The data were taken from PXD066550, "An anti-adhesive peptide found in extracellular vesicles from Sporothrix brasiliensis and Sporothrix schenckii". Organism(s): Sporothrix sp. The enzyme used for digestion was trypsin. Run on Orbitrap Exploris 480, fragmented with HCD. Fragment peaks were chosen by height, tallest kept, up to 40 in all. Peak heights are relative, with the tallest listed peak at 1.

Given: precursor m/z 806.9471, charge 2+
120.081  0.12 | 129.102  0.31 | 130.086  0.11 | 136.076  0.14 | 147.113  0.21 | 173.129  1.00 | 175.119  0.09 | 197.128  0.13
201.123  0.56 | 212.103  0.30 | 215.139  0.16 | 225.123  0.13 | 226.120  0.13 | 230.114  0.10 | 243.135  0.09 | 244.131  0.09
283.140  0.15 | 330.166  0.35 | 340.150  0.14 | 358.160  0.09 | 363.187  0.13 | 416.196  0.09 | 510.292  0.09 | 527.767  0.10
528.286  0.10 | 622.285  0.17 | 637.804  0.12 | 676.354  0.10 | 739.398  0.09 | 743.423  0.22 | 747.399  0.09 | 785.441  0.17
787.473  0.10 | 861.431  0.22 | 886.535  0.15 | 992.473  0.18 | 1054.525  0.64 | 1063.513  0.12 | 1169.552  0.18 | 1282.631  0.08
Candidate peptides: {"[Carbamyl]-YGLNHVVGLVENKK": "30%"}
Precursor neutral mass: 1611.880 Da
Interpreted peaks: y1-H2O (129.10) | y1-NH3 (130.09) | immonium Y (136.08) | y1 (147.11) | y7 (787.47) | y8 (886.54)